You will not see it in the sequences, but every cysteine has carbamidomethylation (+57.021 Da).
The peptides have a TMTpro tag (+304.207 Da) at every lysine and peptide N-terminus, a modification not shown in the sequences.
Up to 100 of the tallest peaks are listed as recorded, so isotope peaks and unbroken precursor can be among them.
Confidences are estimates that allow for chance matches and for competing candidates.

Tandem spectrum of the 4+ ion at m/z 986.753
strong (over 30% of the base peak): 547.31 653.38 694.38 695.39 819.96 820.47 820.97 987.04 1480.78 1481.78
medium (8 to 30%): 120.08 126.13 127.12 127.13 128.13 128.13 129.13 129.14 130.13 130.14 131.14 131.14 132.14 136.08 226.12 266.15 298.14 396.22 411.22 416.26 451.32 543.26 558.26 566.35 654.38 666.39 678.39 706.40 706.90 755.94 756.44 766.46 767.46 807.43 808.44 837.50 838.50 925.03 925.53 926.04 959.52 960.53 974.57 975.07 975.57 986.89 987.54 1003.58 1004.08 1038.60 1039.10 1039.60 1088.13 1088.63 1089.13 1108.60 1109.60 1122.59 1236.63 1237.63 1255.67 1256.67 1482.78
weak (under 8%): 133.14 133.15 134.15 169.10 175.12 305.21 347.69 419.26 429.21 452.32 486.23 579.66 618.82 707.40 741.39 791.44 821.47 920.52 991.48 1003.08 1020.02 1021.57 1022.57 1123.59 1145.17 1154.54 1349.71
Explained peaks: 694.38 (b3); 1480.78 (y12); 1481.78 (y12 iso1); 547.31 (b2); 695.39 (b3 iso1); 959.52 (b6); 1108.60 (y9); 1482.78 (y12 iso2); 1255.67 (y10); 1256.67 (y10 iso1); 807.43 (y6); 1236.63 (b9); 128.13 (reporter); 298.14 (int. PAE); 266.15 (int. PPA); 127.13 (reporter); 130.14 (reporter); 666.39 (a3); 132.14 (reporter); 126.13 (reporter); 1109.60 (y9 iso1); 1122.59 (b7); 1237.63 (b9 iso1); 131.14 (reporter); 131.14 (reporter); 136.08 (imm(Y)); 416.26 (y3); 960.53 (b6 iso1); 120.08 (imm(F)); 558.26 (int. PAELM[Oxidation]); 678.39 (y5); 128.13 (reporter); 127.12 (reporter); 130.13 (reporter); 543.26 (int. PPAYGG); 808.44 (y6 iso1); 129.14 (reporter); 411.22 (int. PAEL); 129.13 (reporter); 133.14 (reporter); 419.26 (b1); 1021.57 (y8); 134.15 (reporter); 920.52 (y7); 305.21 (whole tag); 133.15 (reporter); 175.12 (y1); 791.44 (b4); 1349.71 (b10); 429.21 (int. PPAY); 1022.57 (y8 iso1); 1123.59 (b7 iso1); 486.23 (int. LM[Oxidation]PQ)
Likeliest peptide: NQFPPAYGGISEVNQPAELM[Oxidation]PQFSTIEYVIQR (99%)
Bond coverage: 17 of 31
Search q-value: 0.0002
Source protein: Protein transport protein Sec23B (SEC23B, Q15437)
Residues: 92-123
Order not shown by the fragments: P5-A6, S11-M20, P21-Q22, Y28-V29, I30-Q31

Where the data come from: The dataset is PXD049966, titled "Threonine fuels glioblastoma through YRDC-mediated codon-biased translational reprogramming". Biological source: Homo sapiens. Sample details: strain: GSC456; material: glioblastoma stem cells; health: glioblastoma; fraction: 04. Protein cleavage by trypsin. The spectra come from Orbitrap Fusion Lumos, and fragmentation was by HCD.